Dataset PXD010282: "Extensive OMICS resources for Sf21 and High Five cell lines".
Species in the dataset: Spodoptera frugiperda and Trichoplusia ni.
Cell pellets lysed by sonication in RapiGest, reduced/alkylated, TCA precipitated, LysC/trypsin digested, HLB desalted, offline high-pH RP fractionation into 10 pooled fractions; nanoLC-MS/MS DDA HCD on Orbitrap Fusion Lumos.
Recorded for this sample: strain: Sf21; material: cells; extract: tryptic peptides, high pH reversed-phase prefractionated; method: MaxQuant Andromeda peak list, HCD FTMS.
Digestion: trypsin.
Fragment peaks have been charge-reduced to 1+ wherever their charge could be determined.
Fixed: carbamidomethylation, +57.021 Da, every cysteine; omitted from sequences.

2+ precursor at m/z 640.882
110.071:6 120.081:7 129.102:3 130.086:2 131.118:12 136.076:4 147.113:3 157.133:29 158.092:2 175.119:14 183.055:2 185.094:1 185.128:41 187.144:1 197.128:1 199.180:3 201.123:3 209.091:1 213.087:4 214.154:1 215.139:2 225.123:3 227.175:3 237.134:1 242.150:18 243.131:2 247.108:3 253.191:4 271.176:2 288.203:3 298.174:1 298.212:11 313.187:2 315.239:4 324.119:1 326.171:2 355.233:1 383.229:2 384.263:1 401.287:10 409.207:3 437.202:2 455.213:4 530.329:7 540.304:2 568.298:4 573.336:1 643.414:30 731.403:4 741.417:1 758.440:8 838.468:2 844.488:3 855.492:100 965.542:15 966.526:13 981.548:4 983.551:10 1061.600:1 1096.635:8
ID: ALLQPDIELLR (confidence 99%)
Molecular formula: C58H101N15O17
Theoretical neutral mass: 1279.7500 Da
Explained intensity: 81%
Bond coverage: 9 of 10
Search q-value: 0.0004
Fragment ions: a2 (157.133); y1-NH3 (158.092); y1 (175.119); b2 (185.128); internal-LL-CO (199.180); internal-PD (213.087); internal-LQ-CO (214.154); internal-IE-CO (215.139); internal-IE-H2O (225.123); internal-LL (227.175); internal-LQ (242.150); internal-IE (243.131); y2-NH3 (271.176); y2 (288.203); b3 (298.212); internal-PDI (326.171); internal-LLQ (355.233); y3-NH3 (384.263); y3 (401.287); internal-PDIE (455.213); y4 (530.329); y9-NH3++ (540.304); internal-PDIEL (568.298); y5 (643.414); y6-NH3 (741.417); y6 (758.440); y7-NH3 (838.468); y7 (855.492); y8-H2O (965.542); y8-NH3 (966.526); y8 (983.551); y9 (1096.635)